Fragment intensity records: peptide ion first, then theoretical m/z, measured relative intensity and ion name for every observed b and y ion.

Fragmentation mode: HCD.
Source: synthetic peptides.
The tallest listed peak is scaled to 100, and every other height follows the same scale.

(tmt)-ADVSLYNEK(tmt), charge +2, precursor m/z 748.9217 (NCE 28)
301.207 ... 23 = b_1+ | 376.276 ... 55 = y_1+ | 416.234 ... 100 = b_2+ | 505.318 ... 15 = y_2+ | 515.303 ... 38 = b_3+
602.335 ... 31 = b_4+ | 619.361 ... 27 = y_3+ | 715.419 ... 38 = b_5+ | 782.425 ... 37 = y_4+ | 878.482 ... 21 = b_6+
895.509 ... 24 = y_5+ | 982.541 ... 48 = y_6+ | 992.525 ... 12 = b_7+ | 1081.609 ... 57 = y_7+ | 1121.568 ... 23 = b_8+
1196.636 ... 19 = y_8+

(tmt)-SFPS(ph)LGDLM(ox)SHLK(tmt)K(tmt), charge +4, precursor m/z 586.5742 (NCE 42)
317.202 ... 30 = b_1+ | 328.564 ... 19 = y_4+++ | 357.574 ... 8 = y_5+++ | 367.270 ... 37 = y_2++ | 376.276 ... 30 = y_1+
406.586 ... 4 = y_6+++ | 423.812 ... 68 = y_3++ | 444.281 ... 4 = y_7+++ | 464.271 ... 100 = b_2+ | 482.623 ... 1 = y_8+++
492.342 ... 48 = y_4++ | 501.630 ... 2 = y_9+++ | 535.858 ... 84 = y_5++ | 561.323 ... 2 = b_3+ | 609.376 ... 11 = y_6++
665.918 ... 2 = y_7++ | 723.431 ... 2 = y_8++ | 733.534 ... 5 = y_2+ | 751.942 ... 6 = y_9++ | 846.618 ... 4 = y_3+
983.677 ... 1 = y_4+

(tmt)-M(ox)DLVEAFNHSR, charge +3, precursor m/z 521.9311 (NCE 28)
175.119 ... 9 = y_1+ | 200.109 ... 9 = y_3++ | 257.130 ... 12 = y_4++ | 262.151 ... 21 = y_2+ | 330.664 ... 34 = y_5++
366.183 ... 61 = y_6++ | 377.206 ... 3 = b_1+ | 399.210 ... 31 = y_3+ | 430.704 ... 39 = y_7++ | 480.238 ... 13 = y_8++
492.233 ... 68 = b_2+ | 513.253 ... 73 = y_4+ | 536.780 ... 7 = y_9++ | 605.317 ... 100 = b_3+ | 651.821 ... 4 = b_9++
660.321 ... 60 = y_5+ | 695.337 ... 2 = b_10++ | 704.385 ... 51 = b_4+ | 731.358 ... 52 = y_6+ | 833.428 ... 28 = b_5+
860.401 ... 61 = y_7+ | 904.465 ... 17 = b_6+ | 959.469 ... 6 = y_8+ | 1051.533 ... 2 = b_7+ | 1165.576 ... 2 = b_8+

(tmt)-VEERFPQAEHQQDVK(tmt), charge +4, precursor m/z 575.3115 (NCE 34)
238.176 ... 1 = y_2++ | 329.239 ... 6 = b_1+ | 359.718 ... 2 = y_4++ | 372.216 ... 18 = b_4++ | 376.276 ... 86 = y_1+
423.748 ... 6 = y_5++ | 445.750 ... 5 = b_5++ | 458.281 ... 18 = b_2+ | 470.251 ... 5 = y_10+++ | 475.344 ... 50 = y_2+
484.919 ... 23 = b_10+++ | 492.277 ... 7 = y_6++ | 519.274 ... 2 = y_11+++ | 527.605 ... 43 = b_11+++ | 558.306 ... 7 = b_7++
570.292 ... 18 = b_12+++ | 571.307 ... 100 = y_12+++ | 587.324 ... 3 = b_3+ | 590.371 ... 47 = y_3+ | 593.825 ... 9 = b_8++
608.634 ... 30 = b_13+++ | 614.322 ... 6 = y_13+++ | 641.657 ... 1 = b_14+++ | 658.346 ... 55 = b_9++ | 704.873 ... 8 = y_10++
718.430 ... 20 = y_4+ | 726.875 ... 50 = b_10++ | 778.407 ... 1 = y_11++ | 790.905 ... 7 = b_11++ | 846.488 ... 2 = y_5+
912.447 ... 2 = b_13++

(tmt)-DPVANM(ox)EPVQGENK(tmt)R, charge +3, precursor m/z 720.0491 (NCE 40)
175.119 ... 17 = y_1+ | 266.692 ... 1 = y_2++ | 323.714 ... 7 = y_3++ | 345.197 ... 100 = b_1+ | 416.746 ... 4 = y_5++
442.250 ... 11 = b_2+ | 480.775 ... 4 = y_6++ | 530.309 ... 2 = y_7++ | 532.377 ... 2 = y_2+ | 541.318 ... 29 = b_3+
578.835 ... 39 = y_8++ | 612.355 ... 25 = b_4+ | 643.357 ... 6 = y_9++ | 646.420 ... 4 = y_3+ | 726.398 ... 24 = b_5+
775.462 ... 2 = y_4+ | 832.484 ... 12 = y_5+ | 858.949 ... 1 = y_13++ | 960.542 ... 7 = y_6+ | 1059.611 ... 4 = y_7+
1156.664 ... 16 = y_8+ | 1285.706 ... 2 = y_9+

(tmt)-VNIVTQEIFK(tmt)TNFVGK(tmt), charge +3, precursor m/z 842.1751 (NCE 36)
329.239 ... 91 = b_1+ | 376.276 ... 52 = y_1+ | 433.297 ... 91 = y_2+ | 443.282 ... 89 = b_2+ | 532.366 ... 50 = y_3+
556.366 ... 82 = b_3+ | 626.395 ... 34 = y_7++ | 655.434 ... 84 = b_4+ | 679.434 ... 41 = y_4+ | 699.929 ... 41 = y_8++
756.482 ... 100 = b_5+ | 793.477 ... 48 = y_5+ | 816.000 ... 64 = b_10++ | 820.992 ... 18 = y_10++ | 866.524 ... 36 = b_11++
884.540 ... 23 = b_6+ | 885.022 ... 23 = y_11++ | 894.525 ... 84 = y_6+ | 923.546 ... 52 = b_12++ | 935.546 ... 61 = y_12++
985.080 ... 64 = y_13++ | 997.080 ... 41 = b_13++ | 1013.583 ... 64 = b_7+ | 1041.622 ... 20 = y_14++ | 1046.614 ... 30 = b_14++
1075.125 ... 9 = b_15++ | 1098.643 ... 70 = y_15++ | 1126.667 ... 34 = b_8+ | 1251.782 ... 18 = y_7+ | 1273.735 ... 18 = b_9+
1398.851 ... 27 = y_8+ | 1511.935 ... 11 = y_9+ | 1630.993 ... 2 = b_10+ | 1640.978 ... 9 = y_10+ | 1769.036 ... 2 = y_11+
1870.084 ... 5 = y_12+

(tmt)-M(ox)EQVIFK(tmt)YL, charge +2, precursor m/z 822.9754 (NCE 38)
377.206 ... 24 = b_1+ | 506.248 ... 18 = b_2+ | 634.307 ... 19 = b_3+ | 652.423 ... 68 = y_3+ | 675.896 ... 34 = b_7++
733.375 ... 22 = b_4+ | 757.428 ... 15 = b_8++ | 799.492 ... 100 = y_4+ | 846.459 ... 19 = b_5+ | 912.576 ... 66 = y_5+
993.528 ... 7 = b_6+ | 1011.644 ... 24 = y_6+ | 1139.703 ... 26 = y_7+ | 1268.745 ... 24 = y_8+

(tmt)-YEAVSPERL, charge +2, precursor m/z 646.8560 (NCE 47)
132.102 ... 6 = y_1+ | 288.203 ... 33 = y_2+ | 393.234 ... 38 = b_1+ | 514.298 ... 11 = y_4+ | 522.276 ... 93 = b_2+
593.313 ... 100 = b_3+ | 601.330 ... 7 = y_5+ | 692.382 ... 43 = b_4+ | 700.399 ... 4 = y_6+ | 771.436 ... 11 = y_7+
779.414 ... 25 = b_5+ | 900.479 ... 5 = y_8+